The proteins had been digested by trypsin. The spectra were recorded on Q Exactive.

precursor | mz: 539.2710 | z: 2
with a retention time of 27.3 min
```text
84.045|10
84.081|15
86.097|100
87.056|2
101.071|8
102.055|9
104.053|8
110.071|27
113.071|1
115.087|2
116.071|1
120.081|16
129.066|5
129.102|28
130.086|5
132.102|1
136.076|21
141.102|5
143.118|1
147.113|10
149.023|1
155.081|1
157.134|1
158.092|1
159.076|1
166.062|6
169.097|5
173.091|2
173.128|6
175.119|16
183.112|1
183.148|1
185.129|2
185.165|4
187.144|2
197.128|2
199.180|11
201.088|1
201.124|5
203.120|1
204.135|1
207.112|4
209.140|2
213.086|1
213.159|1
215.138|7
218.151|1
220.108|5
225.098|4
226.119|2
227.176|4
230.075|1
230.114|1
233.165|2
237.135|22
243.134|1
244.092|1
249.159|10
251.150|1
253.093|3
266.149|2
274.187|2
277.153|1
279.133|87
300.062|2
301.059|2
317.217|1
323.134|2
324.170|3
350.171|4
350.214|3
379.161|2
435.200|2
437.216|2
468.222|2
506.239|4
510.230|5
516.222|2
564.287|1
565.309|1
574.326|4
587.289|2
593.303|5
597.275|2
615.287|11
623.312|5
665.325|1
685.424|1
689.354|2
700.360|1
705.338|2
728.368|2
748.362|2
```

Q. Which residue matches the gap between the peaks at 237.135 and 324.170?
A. Observed 87.035, residue mass 87.032, matched to serine (S).

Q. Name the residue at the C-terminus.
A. Tyrosine (Y)

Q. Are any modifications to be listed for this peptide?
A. No modifications to list.

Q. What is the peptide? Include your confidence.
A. VHSSGFIAPY
Assignment confidence: high, 98%
Next best: none in contention

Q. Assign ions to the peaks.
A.
86.097: L/I immonium
110.071: H immonium
120.081: F immonium
136.076: Y immonium
141.102: internal-AP-CO
157.134: internal-IA-CO
169.097: internal-AP
185.129: internal-IA
209.140: a2
225.098: internal-HS
237.135: b2
279.133: y2
324.170: b3
350.171: y3
379.161: internal-SSGF
468.222: b5
587.289: a6
597.275: b6-H2O
615.287: b6
728.368: b7

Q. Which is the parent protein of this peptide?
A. NAD-dependent epimerase/dehydratase family protein (A6E75_09010, A0A2T9Q355), residues 295 to 304.

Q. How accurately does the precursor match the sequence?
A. Theoretical m/z 539.2718; mass error -1.5 ppm.

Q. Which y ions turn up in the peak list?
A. y2 and y3.

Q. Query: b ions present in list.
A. b2, b3, b5, b6 and b7.